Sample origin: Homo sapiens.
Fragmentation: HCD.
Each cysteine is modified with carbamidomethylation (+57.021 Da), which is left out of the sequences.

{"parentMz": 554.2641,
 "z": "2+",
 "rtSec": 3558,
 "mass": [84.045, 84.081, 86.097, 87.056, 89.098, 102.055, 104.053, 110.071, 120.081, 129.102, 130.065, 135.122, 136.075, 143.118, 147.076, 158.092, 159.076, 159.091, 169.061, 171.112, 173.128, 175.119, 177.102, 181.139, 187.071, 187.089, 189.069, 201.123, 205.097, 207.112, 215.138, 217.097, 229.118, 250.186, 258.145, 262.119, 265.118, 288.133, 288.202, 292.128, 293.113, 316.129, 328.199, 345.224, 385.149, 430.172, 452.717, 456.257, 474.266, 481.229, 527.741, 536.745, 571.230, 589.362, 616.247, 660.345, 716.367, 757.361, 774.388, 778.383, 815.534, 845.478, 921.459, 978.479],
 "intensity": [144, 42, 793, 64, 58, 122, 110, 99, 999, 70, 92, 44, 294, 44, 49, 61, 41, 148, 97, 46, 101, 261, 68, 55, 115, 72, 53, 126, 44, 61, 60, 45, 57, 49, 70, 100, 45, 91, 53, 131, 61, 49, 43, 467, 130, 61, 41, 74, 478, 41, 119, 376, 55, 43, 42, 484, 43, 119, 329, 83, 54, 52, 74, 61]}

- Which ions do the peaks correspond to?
  175.119 y1, 288.202 y2, 345.224 y3, 474.266 y4, 660.345 y5, 774.388 y6, 921.459 y7, 978.479 y8, 187.071 b2, 158.092 y1-NH3, 328.199 y3-NH3, 456.257 y4-H2O, 757.361 y6-NH3, 452.717 y7-NH3^2, 481.229 y8-NH3^2, 169.061 b2-H2O, 316.129 b3-H2O, 430.172 b4-H2O, 616.247 b5-H2O, 102.055 a1, 159.076 a2, 143.118 GL-CO internal, 171.112 GL internal, 177.102 GF-CO internal, 205.097 GF internal, 262.119 FN internal, 84.045 imm E-H2O, 86.097 imm L/I, 87.056 imm N, 120.081 imm F, 159.091 imm W

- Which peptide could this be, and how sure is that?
  EGFNWEGLR
Reliability: high

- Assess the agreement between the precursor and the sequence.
  Theoretical m/z = 554.2645, thus error = -0.8 ppm.

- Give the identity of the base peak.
  m/z 120.081 represents imm F, namely the immonium ion of phenylalanine.

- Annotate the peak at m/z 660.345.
  The signal at m/z 660.345 is annotated y5: the last 5 residues (WEGLR), charge 1+.